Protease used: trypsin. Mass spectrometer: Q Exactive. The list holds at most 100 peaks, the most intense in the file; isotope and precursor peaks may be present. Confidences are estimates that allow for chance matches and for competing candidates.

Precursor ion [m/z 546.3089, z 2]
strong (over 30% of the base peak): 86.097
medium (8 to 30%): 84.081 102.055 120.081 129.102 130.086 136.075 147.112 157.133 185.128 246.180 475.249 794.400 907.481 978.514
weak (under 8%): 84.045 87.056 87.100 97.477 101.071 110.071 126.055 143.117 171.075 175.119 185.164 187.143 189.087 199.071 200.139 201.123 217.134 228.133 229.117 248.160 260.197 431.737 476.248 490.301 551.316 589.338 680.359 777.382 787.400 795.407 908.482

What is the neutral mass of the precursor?
Mass (neutral) 1090.603 Da, computed as (m/z − 1.00728) × 2.

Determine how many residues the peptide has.
It contains 10 residues.

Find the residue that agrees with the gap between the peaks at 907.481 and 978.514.
The spacing comes out at 71.033. That corresponds to alanine (A), residue mass 71.037.

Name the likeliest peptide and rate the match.
LALNEGSFLK (prob. 99%)

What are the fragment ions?
147.112 y1 +K, 260.197 y2 +L, 551.316 y5 +GSF, 680.359 y6 +E, 794.400 y7 +N, 907.481 y8 +L, 978.514 y9 +A, 185.128 b2 +LA, 129.102 y1-18, 130.086 y1-17, 777.382 y7-17, 157.133 a2, 200.139 internal LN-28, 228.133 internal LN, 84.045 imm(E-18), 84.081 imm(K-17), 86.097 imm(L/I), 87.056 imm(N), 102.055 imm(E), 120.081 imm(F), 87.100 imm(L/I)+i, 795.407 y7+i, 908.482 y8+i